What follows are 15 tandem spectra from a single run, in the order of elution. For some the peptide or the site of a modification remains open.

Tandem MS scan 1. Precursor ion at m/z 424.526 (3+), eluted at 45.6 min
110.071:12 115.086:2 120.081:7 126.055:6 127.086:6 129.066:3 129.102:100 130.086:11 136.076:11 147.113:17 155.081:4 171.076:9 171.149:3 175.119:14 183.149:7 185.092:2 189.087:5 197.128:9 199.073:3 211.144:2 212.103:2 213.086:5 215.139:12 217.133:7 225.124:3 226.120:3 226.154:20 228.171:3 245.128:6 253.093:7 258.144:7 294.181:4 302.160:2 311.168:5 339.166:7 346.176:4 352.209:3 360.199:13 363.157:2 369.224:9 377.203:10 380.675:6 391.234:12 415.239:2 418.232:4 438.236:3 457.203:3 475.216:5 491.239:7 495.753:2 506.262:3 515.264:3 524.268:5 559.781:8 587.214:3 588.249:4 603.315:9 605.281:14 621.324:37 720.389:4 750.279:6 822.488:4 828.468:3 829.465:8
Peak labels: nothing assigned
Ranked matches: unidentified

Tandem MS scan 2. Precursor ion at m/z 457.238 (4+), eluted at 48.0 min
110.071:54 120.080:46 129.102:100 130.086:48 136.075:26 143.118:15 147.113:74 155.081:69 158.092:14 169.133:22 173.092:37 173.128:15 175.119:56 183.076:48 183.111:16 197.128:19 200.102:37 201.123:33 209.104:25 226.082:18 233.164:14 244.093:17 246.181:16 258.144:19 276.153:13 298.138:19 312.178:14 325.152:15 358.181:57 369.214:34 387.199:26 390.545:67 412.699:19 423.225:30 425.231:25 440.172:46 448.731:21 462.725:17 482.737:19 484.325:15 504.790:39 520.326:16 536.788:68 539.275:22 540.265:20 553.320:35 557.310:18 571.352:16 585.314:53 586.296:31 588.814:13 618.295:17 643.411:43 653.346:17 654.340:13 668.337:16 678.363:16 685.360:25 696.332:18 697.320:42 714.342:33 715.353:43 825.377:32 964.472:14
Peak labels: nothing assigned
Ranked matches: no confident match

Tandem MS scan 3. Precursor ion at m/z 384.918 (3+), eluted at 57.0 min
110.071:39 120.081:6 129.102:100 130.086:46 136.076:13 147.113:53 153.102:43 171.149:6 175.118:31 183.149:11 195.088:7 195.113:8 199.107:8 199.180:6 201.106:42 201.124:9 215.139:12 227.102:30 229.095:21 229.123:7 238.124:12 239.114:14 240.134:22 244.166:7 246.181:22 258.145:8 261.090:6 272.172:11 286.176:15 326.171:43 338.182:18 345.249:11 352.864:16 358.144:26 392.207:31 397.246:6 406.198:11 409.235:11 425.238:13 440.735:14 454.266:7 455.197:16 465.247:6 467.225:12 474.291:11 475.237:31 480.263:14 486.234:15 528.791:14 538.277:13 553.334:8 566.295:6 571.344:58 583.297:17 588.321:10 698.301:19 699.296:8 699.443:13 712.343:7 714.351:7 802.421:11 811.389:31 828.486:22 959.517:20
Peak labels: nothing assigned
Ranked matches: none found
Some peaks fit a peptide that may have been co-isolated: THIDVIHYR/3 at m/z 385.21, with y1 175.118, b2 239.114, y2 338.182, b4 467.225, y3 475.237, b5 566.295, y4 588.321, y6 802.421

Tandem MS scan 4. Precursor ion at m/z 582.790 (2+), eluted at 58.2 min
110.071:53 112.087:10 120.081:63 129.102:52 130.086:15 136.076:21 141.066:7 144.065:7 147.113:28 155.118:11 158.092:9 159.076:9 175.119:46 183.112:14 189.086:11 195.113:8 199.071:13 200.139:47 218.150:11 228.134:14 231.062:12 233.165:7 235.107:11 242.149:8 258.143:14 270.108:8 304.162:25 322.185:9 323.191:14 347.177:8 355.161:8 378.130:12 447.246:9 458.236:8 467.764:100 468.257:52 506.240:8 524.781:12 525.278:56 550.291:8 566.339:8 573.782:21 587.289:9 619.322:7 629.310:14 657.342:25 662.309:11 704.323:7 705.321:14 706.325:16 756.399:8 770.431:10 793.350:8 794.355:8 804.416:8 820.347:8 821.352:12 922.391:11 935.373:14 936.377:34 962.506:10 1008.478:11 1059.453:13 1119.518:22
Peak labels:
175.119,y1 +R
304.162,y2 +E
258.143,b2 +KE
657.342,b6
804.416,b7 +F
158.092,y1-NH3
525.278,b5-NH3
573.782,prec-H2O^2+
112.087,Imm-R-NH3
120.081,Imm-F
Ranked matches:
- KERGADFGER (confidence 70%)

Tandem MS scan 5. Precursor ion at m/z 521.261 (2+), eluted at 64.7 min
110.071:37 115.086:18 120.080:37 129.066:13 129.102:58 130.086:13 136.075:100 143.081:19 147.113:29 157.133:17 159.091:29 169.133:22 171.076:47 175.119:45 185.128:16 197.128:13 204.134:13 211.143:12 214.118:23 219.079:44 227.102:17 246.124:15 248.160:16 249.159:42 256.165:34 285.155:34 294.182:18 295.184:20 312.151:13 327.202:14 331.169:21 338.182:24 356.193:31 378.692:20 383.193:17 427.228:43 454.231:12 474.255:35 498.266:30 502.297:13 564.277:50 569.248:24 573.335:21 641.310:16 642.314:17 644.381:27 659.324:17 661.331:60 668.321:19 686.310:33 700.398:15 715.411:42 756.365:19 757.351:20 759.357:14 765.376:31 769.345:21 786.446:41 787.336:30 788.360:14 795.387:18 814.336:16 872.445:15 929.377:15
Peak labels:
147.113,y1 +K
204.134,y2 +G
454.231,y4 +SY
668.321,y6 +VD
765.376,y7 +P
383.193,y7^2+
129.102,y1-H2O
130.086,y1-NH3
356.193,b3-H2O
249.159,a2
136.075,Imm-Y
Ranked matches:
- YIPVDSYGK (confidence 85%)
Probably co-isolated: AAIAAAAAAAAAK/2 at m/z 521.30, with b2 143.081, b3 256.165, b4 327.202, y6 502.297, y7 573.335, y9 715.411, y10 786.446

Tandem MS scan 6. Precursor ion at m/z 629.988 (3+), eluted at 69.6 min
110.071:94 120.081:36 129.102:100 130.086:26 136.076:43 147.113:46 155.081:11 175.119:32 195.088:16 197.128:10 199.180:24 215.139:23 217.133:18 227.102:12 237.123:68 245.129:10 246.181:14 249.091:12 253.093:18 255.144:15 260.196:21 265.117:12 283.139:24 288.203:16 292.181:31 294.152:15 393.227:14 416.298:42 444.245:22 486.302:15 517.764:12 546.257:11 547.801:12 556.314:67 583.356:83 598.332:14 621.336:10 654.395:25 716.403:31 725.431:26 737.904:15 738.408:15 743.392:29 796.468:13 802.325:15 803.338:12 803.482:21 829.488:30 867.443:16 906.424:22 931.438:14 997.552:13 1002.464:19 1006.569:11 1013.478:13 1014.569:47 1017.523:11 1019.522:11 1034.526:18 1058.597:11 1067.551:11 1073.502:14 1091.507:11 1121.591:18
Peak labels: nothing assigned
Ranked matches: unknown
Some peaks fit a peptide that may have been co-isolated: EGPEPRPEGAAAAAPTLPR/3 at m/z 629.66, with y1 175.119, y4 486.302, y5 583.356, y6 654.395, y7 725.431, y8 796.468, b11 1091.507

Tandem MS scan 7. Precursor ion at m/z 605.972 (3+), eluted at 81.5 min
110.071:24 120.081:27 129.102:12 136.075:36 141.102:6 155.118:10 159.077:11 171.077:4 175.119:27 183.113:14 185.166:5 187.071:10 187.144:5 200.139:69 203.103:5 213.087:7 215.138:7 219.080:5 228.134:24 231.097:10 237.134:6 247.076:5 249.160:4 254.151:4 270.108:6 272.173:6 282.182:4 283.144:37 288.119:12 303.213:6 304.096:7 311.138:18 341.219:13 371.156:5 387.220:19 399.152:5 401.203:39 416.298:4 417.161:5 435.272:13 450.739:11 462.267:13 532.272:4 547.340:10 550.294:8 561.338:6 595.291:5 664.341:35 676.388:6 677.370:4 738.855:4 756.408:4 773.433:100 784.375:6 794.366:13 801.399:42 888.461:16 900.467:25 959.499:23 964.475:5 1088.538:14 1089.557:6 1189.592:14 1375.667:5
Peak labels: nothing assigned
Ranked matches: not identified
Some peaks fit a peptide that may have been co-isolated: FYVHNDIFR/2 at m/z 605.80, with y1 175.119, b2 311.138, y3 435.272, y4 550.294, y5 664.341, y6 801.399, y7 900.467

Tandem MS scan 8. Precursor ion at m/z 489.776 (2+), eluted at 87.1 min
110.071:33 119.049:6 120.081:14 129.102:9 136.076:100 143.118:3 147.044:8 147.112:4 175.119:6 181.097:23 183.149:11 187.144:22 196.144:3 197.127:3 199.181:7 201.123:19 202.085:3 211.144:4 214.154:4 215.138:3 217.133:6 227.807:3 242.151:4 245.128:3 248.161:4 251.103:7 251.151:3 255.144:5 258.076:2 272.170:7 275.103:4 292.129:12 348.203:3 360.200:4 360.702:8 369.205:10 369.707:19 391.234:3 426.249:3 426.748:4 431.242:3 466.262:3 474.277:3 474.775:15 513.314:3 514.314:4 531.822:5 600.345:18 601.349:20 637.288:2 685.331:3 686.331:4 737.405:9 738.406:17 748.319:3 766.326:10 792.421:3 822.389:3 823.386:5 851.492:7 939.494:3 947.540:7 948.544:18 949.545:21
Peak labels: nothing assigned
Ranked matches: no peptide assigned

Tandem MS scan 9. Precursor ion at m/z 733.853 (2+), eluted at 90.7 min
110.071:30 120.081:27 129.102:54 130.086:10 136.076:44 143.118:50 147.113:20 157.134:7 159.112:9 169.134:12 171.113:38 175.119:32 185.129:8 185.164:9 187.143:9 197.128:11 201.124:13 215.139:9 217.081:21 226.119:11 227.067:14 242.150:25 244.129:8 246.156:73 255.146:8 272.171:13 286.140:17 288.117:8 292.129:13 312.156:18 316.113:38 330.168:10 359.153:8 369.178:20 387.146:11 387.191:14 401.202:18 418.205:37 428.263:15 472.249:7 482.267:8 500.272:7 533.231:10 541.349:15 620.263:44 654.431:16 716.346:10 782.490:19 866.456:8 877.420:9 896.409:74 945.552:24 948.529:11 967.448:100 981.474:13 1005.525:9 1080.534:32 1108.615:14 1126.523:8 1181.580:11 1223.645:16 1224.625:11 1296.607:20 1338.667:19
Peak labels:
175.119,y1 +R
246.156,y2 +A
418.205,y4 +GD
533.231,y5 +D
620.263,y6 +S
896.409,y8 +YL
967.448,y9 +A
1080.534,y10 +L
1181.580,y11 +T
1296.607,y12 +D
171.113,b2 +AV
286.140,b3 +D
387.191,b4 +T
500.272,b5 +L
369.178,b4-H2O
143.118,a2
157.134,LA-CO internal
185.129,LA internal
187.143,TL-CO internal
197.128,TL-H2O internal
201.124,LS internal
215.139,TL internal
217.081,DT internal
312.156,DTL-H2O internal
330.168,DTL internal
401.202,DTLA internal
136.076,Imm-Y
Ranked matches:
- AVDTLAYLSDGDAR (confidence 90%)

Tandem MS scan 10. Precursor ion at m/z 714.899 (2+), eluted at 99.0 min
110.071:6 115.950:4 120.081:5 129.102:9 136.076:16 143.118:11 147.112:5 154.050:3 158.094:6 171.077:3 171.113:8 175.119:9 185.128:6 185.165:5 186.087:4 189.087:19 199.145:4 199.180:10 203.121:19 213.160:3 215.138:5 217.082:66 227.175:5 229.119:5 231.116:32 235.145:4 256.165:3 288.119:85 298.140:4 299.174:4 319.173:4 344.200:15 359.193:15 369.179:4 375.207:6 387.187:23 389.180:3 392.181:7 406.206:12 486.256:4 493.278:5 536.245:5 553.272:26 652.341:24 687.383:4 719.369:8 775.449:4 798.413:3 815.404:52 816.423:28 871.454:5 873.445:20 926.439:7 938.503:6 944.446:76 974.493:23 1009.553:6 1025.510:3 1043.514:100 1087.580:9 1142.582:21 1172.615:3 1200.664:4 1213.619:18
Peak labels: nothing assigned
Ranked matches: no confident match
Some peaks fit a peptide that may have been co-isolated: SEAVVEYVFSGSR/2 at m/z 715.35, with y1 175.119, b2 217.082, b3 288.119, y3 319.173, b4 387.187, y4 406.206, b5 486.256, y5 553.272, y6 652.341, y7 815.404, y8 944.446, y9 1043.514, y10 1142.582, y11 1213.619

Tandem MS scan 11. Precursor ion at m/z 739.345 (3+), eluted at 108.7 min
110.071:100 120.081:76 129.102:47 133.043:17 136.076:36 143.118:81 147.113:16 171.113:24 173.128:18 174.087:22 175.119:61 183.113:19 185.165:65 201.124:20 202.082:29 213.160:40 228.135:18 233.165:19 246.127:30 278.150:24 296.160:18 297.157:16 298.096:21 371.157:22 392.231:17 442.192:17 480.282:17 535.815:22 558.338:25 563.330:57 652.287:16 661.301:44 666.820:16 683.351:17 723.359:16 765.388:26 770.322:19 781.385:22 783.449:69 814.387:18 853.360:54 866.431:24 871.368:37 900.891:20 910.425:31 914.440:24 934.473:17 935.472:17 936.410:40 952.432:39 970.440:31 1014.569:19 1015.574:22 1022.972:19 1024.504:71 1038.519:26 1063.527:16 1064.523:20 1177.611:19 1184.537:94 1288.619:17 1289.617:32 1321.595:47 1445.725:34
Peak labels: nothing assigned
Ranked matches: not identified
Some peaks fit a peptide that may have been co-isolated: NSVC(+57.02)HTATVIANSFMHC(+57.02)GTTSDQFLR/4 at m/z 739.34, with y1 175.119, b2 202.082, y4 563.330, y6 765.388, b7 770.322, y7 866.431, b8 871.368, b9 970.440, y9 1024.504, y10 1184.537, y11 1321.595

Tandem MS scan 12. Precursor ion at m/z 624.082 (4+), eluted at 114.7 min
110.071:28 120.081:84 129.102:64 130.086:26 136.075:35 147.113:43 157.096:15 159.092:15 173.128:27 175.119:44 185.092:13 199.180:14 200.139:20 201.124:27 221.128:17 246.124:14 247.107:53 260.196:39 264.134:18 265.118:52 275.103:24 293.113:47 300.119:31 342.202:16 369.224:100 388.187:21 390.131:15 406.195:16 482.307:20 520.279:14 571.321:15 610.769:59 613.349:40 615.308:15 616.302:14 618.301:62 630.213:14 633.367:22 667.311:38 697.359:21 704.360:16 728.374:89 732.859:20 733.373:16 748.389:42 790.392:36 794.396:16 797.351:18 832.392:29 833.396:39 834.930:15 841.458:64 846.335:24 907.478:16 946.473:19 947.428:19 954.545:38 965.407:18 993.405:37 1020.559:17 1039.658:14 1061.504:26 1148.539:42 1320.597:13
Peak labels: nothing assigned
Ranked matches: no confident match
Some peaks fit a peptide that may have been co-isolated: EYLLDMIPPR/2 at m/z 623.83, with y1 175.119, b2 293.113, y3 369.224, b3 406.195, y4 482.307, y5 613.349, y6 728.374, y7 841.458, y8 954.545

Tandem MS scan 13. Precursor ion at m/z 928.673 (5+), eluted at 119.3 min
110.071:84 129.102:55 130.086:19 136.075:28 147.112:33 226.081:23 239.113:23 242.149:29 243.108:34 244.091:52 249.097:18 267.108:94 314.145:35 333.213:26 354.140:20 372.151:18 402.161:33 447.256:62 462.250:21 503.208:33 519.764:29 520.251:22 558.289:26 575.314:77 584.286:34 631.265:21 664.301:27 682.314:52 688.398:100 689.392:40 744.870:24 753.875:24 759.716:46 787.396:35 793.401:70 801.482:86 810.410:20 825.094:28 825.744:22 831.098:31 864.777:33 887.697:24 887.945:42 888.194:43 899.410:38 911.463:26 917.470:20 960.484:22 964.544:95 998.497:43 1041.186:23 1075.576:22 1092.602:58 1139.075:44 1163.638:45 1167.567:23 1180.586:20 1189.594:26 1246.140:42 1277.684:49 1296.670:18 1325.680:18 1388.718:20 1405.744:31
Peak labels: nothing assigned
Ranked matches: not identified

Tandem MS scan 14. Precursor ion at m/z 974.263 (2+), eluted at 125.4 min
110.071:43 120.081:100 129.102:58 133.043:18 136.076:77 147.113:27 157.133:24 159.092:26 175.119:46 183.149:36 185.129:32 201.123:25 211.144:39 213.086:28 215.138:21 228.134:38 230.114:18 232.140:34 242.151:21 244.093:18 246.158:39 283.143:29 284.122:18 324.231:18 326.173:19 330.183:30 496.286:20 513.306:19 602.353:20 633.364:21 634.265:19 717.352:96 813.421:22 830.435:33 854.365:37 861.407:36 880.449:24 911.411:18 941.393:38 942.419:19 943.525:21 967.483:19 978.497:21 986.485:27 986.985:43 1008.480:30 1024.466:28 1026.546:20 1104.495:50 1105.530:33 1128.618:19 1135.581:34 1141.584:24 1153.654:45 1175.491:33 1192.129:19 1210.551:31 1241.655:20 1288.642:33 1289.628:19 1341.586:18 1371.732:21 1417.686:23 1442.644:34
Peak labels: nothing assigned
Ranked matches: unassigned

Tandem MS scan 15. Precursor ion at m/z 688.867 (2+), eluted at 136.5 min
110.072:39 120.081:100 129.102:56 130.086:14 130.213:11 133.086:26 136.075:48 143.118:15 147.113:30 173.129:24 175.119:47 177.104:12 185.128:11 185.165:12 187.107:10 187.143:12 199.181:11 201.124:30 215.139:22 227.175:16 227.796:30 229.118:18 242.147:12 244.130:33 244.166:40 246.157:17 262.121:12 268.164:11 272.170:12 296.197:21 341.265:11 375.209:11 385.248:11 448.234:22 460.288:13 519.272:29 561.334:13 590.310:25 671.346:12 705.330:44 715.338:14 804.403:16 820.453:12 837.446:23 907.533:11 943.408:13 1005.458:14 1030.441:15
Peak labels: nothing assigned
Ranked matches: none found

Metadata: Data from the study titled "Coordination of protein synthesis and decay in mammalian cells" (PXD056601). In terms of species, the sample is from Mus musculus. FASP digestion (TCEP reduction, iodoacetamide alkylation, trypsin/LysC), C18 StageTip desalting; nanoLC on 50 cm C18 column, 150 min gradient, Orbitrap Exploris 480, data-dependent HCD acquisition, label-free quantification. Proteins were cut into peptides with trypsin. The spectra come from Orbitrap Exploris 480, and fragmentation was by HCD.